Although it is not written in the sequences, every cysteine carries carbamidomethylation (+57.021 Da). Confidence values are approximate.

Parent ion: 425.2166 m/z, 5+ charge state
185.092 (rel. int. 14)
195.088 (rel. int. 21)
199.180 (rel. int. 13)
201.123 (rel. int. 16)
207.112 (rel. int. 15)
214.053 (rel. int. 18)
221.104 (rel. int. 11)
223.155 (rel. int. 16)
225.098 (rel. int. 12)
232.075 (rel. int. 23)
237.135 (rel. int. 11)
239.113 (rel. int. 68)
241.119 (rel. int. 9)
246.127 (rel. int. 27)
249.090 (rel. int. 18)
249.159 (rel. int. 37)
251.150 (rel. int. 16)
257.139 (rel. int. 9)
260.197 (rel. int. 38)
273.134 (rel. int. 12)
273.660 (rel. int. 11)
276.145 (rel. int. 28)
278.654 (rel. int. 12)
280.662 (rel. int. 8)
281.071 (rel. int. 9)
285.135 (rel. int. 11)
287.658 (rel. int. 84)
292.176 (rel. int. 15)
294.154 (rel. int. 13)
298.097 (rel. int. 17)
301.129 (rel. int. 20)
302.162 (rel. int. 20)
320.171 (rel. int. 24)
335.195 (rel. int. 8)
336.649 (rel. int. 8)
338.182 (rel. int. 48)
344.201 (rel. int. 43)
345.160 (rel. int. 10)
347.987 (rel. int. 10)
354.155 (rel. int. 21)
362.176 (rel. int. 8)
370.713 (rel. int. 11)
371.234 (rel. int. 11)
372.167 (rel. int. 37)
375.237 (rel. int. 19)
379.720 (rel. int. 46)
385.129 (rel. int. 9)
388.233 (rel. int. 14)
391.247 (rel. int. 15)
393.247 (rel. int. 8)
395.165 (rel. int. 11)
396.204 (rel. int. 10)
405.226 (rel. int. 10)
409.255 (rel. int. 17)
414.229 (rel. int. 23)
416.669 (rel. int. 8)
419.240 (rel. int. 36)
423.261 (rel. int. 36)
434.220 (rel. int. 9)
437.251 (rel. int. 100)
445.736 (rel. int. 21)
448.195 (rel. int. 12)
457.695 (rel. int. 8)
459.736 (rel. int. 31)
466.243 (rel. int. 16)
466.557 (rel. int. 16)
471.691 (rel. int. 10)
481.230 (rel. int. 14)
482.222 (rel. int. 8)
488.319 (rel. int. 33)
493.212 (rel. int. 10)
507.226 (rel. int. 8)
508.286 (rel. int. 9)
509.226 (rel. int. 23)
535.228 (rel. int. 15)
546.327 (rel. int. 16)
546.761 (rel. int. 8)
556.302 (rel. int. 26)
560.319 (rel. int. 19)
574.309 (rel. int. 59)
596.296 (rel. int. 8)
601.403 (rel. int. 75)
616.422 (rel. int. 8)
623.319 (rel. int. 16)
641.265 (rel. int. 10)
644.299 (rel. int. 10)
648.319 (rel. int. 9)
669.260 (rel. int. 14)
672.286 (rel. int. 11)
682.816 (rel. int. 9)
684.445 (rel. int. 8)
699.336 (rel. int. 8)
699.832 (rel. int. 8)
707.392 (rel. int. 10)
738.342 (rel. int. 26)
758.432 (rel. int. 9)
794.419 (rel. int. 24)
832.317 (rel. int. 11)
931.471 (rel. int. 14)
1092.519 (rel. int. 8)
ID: HTVVHLACICHSFHYIK (almost certain)
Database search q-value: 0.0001
Observed mass: 2121.047 Da
Residues the ladder does not order: H1-T2, I9-C10, I16-K17
Peak annotations: internal TV = 201.123, b2-H2O = 221.104, internal HL-CO = 223.155, internal HS = 225.098, internal AC = 232.075, internal VH = 237.135, b2 = 239.113, internal HL = 251.150, internal FH-CO = 257.139, y2 = 260.197, internal HY-CO = 273.134, b5-H2O 2+ = 278.654, y4 2+ = 280.662, internal FH = 285.135, b5 2+ = 287.658, internal CH = 298.097, internal HY = 301.129, b3-H2O = 320.171, b6-H2O 2+ = 335.195, b3 = 338.182, b6 2+ = 344.201, internal LAC = 345.160, internal HSF-H2O = 354.155, b7-H2O 2+ = 370.713, internal HSF = 372.167, b7 2+ = 379.720, internal CHS = 385.129, a4 = 409.255, b4-H2O = 419.240, y3 = 423.261, b4 = 437.251, internal FHY = 448.195, b8 2+ = 459.736, y7 2+ = 466.243, internal HSFH = 509.226, internal SFHY = 535.228, b5-H2O = 556.302, y4 = 560.319, b5 = 574.309, b10 2+ = 596.296, y10 2+ = 682.816, b12-H2O 2+ = 699.336, b12-H2O 2+ isotope = 699.832, y5 = 707.392, b7 = 758.432, y6 = 794.419, y7 = 931.471

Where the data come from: The material is from Homo sapiens. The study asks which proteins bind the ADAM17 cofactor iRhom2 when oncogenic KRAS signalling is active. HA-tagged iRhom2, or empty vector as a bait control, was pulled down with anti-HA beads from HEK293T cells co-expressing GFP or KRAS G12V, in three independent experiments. Sample conditions: material: cells (anti-HA immunoprecipitate); genotype: HA-iRhom2 wild type; treatment: GFP control; medium: DMEM high glucose with 10% FBS; extract: anti-HA pull-down, on-bead tryptic digest. Protein digestion was performed with trypsin. The measurements used Q Exactive as the mass spectrometer and HCD for fragmentation.